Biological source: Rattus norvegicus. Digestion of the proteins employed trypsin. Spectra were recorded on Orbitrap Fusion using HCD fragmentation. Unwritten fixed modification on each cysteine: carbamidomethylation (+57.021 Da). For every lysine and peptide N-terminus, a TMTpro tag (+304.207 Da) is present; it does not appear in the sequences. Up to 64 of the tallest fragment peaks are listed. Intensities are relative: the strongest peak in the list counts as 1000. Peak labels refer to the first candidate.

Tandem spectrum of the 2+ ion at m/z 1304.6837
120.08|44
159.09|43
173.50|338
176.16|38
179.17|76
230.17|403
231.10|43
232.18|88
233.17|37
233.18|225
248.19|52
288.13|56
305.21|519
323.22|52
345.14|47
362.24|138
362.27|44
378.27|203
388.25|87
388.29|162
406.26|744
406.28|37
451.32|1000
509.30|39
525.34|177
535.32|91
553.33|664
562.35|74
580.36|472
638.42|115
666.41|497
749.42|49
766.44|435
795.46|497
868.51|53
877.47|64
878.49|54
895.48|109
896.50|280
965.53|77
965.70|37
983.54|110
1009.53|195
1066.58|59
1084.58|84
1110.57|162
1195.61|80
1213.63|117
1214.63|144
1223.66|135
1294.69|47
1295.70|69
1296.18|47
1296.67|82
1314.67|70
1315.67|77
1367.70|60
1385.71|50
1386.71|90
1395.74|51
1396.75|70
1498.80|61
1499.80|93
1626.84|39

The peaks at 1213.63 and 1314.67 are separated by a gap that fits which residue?
Gap: 101.04 | Match: threonine (T) | Residue mass: 101.05

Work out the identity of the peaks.
m/z 451.32: y1 +K
m/z 580.36: y2 +E
m/z 766.44: y3 +W
m/z 895.48: y4 +E
m/z 1009.53: y5 +N
m/z 1110.57: y6 +T
m/z 1223.66: y7 +L
m/z 1294.69: y8 +A
m/z 1395.74: y9 +T
m/z 406.26: b1 +T
m/z 553.33: b2 +F
m/z 666.41: b3 +L
m/z 795.46: b4 +E
m/z 896.50: b5 +T
m/z 983.54: b6 +S
m/z 1084.58: b7 +T
m/z 1213.63: b8 +E
m/z 1314.67: b9 +T
m/z 1385.71: b10 +A
m/z 1498.80: b11 +L
m/z 562.35: y2-18
m/z 749.42: y3-17
m/z 877.47: y4-18
m/z 535.32: b2-18
m/z 878.49: b5-18
m/z 965.53: b6-18
m/z 1066.58: b7-18
m/z 1195.61: b8-18
m/z 1296.67: b9-18
m/z 1367.70: b10-18
m/z 378.27: a1
m/z 525.34: a2
m/z 638.42: a3
m/z 868.51: a5
m/z 1296.18: precursor-17^2
m/z 231.10: internal ET
m/z 345.14: internal TNE
m/z 120.08: F immonium
m/z 159.09: W immonium
m/z 305.21: whole tag
m/z 1214.63: b8 13C
m/z 1295.70: y8 13C
m/z 1315.67: b9 13C
m/z 1396.75: y9 13C
m/z 1499.80: b11 13C

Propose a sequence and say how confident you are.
{"TFLETSTETALTNEWEK": 0.99}

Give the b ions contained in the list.
b1, b2, b3, b4, b5, b6, b7, b8, b9, b10 and b11.

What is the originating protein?
Erythrocyte membrane protein band 4.1-like 3 (Epb41l3, A6KF70), residues 757 to 773 (shared; other genes: 2).

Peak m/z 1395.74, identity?
The identity of the m/z 1395.74 peak is y9: the last 9 residues (TALTNEWEK), charge 1+.

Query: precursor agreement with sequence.
The expected m/z is 1304.6855, making the error -1.4 ppm.